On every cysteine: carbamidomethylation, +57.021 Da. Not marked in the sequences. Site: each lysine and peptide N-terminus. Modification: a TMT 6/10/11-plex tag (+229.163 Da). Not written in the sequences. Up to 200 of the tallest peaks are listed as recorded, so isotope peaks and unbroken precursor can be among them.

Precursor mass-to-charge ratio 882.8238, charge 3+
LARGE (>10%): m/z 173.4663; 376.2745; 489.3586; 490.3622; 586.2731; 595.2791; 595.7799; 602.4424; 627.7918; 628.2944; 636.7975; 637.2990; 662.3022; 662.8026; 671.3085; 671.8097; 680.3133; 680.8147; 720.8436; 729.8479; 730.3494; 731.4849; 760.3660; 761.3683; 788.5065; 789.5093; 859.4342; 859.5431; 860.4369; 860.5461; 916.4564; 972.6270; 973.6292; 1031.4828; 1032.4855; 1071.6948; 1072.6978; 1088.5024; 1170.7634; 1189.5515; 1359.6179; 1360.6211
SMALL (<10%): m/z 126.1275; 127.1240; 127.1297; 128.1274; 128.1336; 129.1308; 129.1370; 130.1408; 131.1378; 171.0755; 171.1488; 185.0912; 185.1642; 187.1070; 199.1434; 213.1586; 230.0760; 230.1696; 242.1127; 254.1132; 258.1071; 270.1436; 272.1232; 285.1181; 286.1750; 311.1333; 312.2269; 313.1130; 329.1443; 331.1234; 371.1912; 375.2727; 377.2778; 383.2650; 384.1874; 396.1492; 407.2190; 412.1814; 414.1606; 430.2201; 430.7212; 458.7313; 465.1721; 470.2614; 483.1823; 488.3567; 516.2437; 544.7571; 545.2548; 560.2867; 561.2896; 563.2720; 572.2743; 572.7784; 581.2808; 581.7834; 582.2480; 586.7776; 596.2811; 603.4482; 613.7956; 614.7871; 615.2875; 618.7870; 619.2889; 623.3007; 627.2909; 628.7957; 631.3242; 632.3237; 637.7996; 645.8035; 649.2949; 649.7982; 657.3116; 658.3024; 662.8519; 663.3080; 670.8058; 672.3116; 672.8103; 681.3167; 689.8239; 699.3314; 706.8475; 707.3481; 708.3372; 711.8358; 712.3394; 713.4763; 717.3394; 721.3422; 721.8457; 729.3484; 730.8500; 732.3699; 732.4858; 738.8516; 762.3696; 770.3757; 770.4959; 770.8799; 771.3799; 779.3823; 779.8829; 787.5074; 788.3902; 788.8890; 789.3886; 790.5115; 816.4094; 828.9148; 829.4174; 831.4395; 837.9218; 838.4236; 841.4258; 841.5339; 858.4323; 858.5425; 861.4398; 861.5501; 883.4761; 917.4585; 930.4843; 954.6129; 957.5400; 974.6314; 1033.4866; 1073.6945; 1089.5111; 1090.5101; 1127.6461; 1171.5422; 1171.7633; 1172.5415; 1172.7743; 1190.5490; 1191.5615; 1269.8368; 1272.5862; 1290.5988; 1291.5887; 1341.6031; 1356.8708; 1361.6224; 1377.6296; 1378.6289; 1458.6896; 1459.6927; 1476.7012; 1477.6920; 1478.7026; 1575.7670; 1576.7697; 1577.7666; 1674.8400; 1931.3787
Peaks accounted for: 376.2745 -> y1; 489.3586 -> y2; 602.4424 -> y3; 731.4849 -> y4; 788.5065 -> y5; 859.5431 -> y6; 972.6270 -> y7; 1071.6948 -> y8; 1170.7634 -> y9; 1269.8368 -> y10; 1356.8708 -> y11; 560.2867 -> b3; 631.3242 -> b4; 760.3660 -> b5; 859.4342 -> b6; 916.4564 -> b7; 1031.4828 -> b8; 1088.5024 -> b9; 1189.5515 -> b10; 1290.5988 -> b11; 1377.6296 -> b12; 1476.7012 -> b13; 1575.7670 -> b14; 1674.8400 -> b15; 713.4763 -> y4-H2O; 770.4959 -> y5-H2O; 841.5339 -> y6-H2O; 954.6129 -> y7-H2O; 841.4258 -> b6-H2O; 1171.5422 -> b10-H2O; 1272.5862 -> b11-H2O; 1359.6179 -> b12-H2O; 1458.6896 -> b13-H2O; 732.3699 -> a5; 831.4395 -> a6; 171.1488 -> VV-CO internal; 185.1642 -> VL-CO internal; 187.1070 -> SV internal; 199.1434 -> VV internal; 213.1586 -> VL internal; 230.0760 -> GDG internal; 258.1071 -> AGE internal; 272.1232 -> VGD internal; 286.1750 -> SVV internal; 312.2269 -> VVL internal; 329.1443 -> VGDG internal; 331.1234 -> GDGT internal; 371.1912 -> LAGE internal; 383.2650 -> VVLA internal; 230.1696 -> whole tag; 126.1275 -> tag reporter; 127.1240 -> tag reporter; 127.1297 -> tag reporter; 128.1274 -> tag reporter; 128.1336 -> tag reporter; 129.1308 -> tag reporter; 129.1370 -> tag reporter; 130.1408 -> tag reporter; 131.1378 -> tag reporter; 377.2778 -> y1 13C; 490.3622 -> y2 13C; 561.2896 -> b3 13C; 603.4482 -> y3 13C; 632.3237 -> b4 13C; 732.4858 -> y4 13C; 761.3683 -> b5 13C; 762.3696 -> b5 13C2; 789.5093 -> y5 13C; 790.5115 -> y5 13C2; 860.4369 -> b6 13C; 860.5461 -> y6 13C; 861.4398 -> b6 13C2; 861.5501 -> y6 13C2; 917.4585 -> b7 13C; 973.6292 -> y7 13C; 974.6314 -> y7 13C2; 1032.4855 -> b8 13C; 1033.4866 -> b8 13C2; 1072.6978 -> y8 13C; 1073.6945 -> y8 13C2; 1089.5111 -> b9 13C; 1090.5101 -> b9 13C2; 1171.7633 -> y9 13C; 1172.5415 -> b10-H2O 13C; 1172.7743 -> y9 13C2; 1190.5490 -> b10 13C; 1191.5615 -> b10 13C2; 1360.6211 -> b12-H2O 13C; 1361.6224 -> b12-H2O 13C2; 1378.6289 -> b12 13C; 1459.6927 -> b13-H2O 13C; 1477.6920 -> b13 13C; 1478.7026 -> b13 13C2; 1576.7697 -> b14 13C; 1577.7666 -> b14 13C2
ID: SQDAEVGDGTTSVVVLAGEILK
Assignment confidence: almost certain
PTMs: only the fixed ones | Formula: C109[13C]8H198N26[15N]2O40 | Calculated mass: 2645.4529 Da | Mass error: -1.3 ppm | Intensity explained: 60% | Bonds covered: 19 of 21 | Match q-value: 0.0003 | From protein: T-complex protein 1 subunit eta (CTHT_0018870, G0S2X8) | Taxon: Chaetomium thermophilum | Observed mass: 2645.450 Da | Order not shown by the fragments: S1-D3

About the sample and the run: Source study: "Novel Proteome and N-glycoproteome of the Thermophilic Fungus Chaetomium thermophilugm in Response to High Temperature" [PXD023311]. Sample from Thermochaetoides thermophila. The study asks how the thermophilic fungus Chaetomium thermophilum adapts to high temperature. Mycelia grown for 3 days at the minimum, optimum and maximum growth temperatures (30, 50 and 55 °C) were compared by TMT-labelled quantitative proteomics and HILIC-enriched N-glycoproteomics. Recorded for this sample: strain: CGMCC 3.17990; material: mycelium; medium: CCM medium; time: 3 days growth; temperature: 30, 50 and 55 °C mixed in one TMT set; fraction: 13. Protease for the digest: trypsin. Fragmentation was carried out by HCD, with Q Exactive Plus as the instrument.